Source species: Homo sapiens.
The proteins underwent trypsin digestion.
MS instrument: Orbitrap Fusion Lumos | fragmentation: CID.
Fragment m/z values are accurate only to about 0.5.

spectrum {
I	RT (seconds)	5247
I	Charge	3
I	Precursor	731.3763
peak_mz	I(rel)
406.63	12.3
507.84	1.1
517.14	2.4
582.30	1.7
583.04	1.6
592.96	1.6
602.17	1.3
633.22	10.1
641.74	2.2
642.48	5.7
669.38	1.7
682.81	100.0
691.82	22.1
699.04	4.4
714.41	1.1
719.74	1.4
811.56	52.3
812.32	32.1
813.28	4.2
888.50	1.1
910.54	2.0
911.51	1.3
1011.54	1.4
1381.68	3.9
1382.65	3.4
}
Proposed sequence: [TMTpro]-GNLGLEGSC[Methylthio]TVPPNVATGR
Assignment confidence: fairly high
Mods: a TMTpro tag on the N-terminus and methylthio (MMTS) blocking on C9
Formula: C85[13C]7H155N25[15N]2O30S2
Monoisotopic mass: 2191.1050 Da
Mass error: +0.9 ppm
Bond coverage: 5 of 18
Residues whose order the peaks leave open: G1-E6, G7-C9, P13-R19
Peak annotations: y7 714.41, y8 811.56, y8 2+ 406.63, y9 910.54, y10 1011.54, b6 888.50, b10 2+ 641.74, b11 1381.68, b11 2+ 691.82, b11-H2O 2+ 682.81, b10-H2O 2+ or b10-NH3 2+ 633.22, y9 iso1 911.51, b11 iso1 1382.65